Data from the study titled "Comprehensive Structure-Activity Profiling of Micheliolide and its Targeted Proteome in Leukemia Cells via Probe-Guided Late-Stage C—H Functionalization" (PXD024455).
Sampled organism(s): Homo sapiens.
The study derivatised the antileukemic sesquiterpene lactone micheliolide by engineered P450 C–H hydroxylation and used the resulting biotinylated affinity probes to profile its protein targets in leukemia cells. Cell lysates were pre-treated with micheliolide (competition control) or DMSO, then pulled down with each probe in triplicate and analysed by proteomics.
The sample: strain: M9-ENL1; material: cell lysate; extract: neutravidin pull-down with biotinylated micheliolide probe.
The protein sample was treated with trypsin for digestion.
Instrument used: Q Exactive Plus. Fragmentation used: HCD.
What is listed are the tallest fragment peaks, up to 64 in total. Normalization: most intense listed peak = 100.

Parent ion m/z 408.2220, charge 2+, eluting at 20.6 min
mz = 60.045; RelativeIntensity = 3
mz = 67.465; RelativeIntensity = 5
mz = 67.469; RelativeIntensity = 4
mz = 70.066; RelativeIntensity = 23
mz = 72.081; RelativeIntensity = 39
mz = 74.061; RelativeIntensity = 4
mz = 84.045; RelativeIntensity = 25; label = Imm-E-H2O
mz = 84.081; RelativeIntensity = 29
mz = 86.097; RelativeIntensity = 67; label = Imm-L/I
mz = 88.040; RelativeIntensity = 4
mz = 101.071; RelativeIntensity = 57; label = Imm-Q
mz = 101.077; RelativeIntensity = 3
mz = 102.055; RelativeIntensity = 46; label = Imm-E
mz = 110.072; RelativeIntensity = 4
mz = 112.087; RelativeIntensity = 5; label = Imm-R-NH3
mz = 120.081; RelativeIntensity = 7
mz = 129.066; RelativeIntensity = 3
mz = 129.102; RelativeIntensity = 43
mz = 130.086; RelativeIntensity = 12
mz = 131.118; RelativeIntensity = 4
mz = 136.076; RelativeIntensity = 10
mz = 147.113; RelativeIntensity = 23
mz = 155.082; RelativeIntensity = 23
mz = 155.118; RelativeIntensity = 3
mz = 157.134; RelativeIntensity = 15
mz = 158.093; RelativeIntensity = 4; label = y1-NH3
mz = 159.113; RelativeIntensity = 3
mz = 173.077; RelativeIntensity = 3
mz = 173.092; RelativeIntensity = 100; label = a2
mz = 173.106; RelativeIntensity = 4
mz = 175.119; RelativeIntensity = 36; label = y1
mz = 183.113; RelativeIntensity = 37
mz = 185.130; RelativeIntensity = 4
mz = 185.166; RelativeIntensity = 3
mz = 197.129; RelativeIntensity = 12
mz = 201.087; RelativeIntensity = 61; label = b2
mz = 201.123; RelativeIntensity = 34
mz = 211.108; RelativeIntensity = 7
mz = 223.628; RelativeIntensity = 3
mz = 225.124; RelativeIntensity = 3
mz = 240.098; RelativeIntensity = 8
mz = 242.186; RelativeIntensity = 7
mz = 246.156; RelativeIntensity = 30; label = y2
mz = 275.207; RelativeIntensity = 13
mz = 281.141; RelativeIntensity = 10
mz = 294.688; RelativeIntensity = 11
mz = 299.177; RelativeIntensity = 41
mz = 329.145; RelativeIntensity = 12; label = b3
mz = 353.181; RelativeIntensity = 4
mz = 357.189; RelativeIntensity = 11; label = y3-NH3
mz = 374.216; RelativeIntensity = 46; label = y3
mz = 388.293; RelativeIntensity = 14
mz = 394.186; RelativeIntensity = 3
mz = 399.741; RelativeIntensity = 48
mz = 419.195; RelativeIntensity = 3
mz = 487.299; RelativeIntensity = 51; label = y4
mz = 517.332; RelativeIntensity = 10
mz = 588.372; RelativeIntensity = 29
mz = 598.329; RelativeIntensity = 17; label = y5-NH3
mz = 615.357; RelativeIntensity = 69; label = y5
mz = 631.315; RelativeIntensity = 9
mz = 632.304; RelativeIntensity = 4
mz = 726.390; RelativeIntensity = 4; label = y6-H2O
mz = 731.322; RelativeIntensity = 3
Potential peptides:
#1 AEQIQAR, 0.99
Intensity explained: 52%
Source protein: Deoxyribose-phosphate aldolase (DERA, Q9Y315)
Residues: 29-35
Neutral mass: 814.429 Da